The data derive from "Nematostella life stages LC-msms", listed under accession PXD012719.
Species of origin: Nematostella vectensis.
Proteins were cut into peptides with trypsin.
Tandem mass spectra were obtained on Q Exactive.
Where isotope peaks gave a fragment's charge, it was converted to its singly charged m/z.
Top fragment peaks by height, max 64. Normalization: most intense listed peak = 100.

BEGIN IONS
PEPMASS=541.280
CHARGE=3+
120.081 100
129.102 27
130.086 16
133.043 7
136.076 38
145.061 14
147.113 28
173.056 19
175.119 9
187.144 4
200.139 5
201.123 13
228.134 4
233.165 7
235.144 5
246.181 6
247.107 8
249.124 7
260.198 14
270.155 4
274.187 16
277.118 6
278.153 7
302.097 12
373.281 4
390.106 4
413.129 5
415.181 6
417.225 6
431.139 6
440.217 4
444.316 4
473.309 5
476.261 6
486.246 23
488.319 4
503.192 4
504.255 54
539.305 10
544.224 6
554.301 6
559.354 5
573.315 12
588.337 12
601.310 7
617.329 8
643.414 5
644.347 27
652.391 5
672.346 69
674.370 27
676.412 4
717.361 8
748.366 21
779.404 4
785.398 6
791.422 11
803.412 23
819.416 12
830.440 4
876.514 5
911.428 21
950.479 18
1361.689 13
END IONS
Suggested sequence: RPYSPAFEDDAIIK (high)
Modified residues: none
Calculated mass: 1620.8148 Da
Bond coverage: 10 of 13
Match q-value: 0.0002
From protein: G-protein coupled receptors family 1 profile domain-containing protein (NEMVEDRAFT_v1g244471, A7SDA7)
Location: 193-206
Measured neutral mass: 1620.818 Da
Marked peaks:
ion	m/z
F immonium	120.08
y1-H2O	129.10
y1-NH3	130.09
Y immonium	136.08
y1	147.11
y3^2	187.14
internal-FE-CO	249.12
y2	260.20
internal-FE	277.12
internal-DDA	302.10
y3	373.28
internal-DDAI	415.18
b3	417.23
internal-EDDA	431.14
y4	444.32
a4	476.26
b4-H2O	486.25
b4	504.26
a5	573.32
b5	601.31
b6	672.35
y6	674.37
y7-H2O	785.40
a7	791.42
y7	803.41
b7	819.42
y8	950.48